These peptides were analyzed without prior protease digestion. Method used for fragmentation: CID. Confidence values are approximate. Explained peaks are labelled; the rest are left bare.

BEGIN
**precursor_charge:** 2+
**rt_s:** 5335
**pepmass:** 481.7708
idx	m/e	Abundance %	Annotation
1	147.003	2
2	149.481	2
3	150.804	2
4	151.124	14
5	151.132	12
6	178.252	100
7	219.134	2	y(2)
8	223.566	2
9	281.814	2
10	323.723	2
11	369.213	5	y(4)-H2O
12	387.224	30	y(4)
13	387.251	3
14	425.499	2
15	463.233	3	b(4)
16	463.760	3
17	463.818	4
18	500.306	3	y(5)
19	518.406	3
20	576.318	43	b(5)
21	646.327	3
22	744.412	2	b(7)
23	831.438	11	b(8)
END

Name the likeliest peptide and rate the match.
APFFLPASL
Estimated probability: 0.99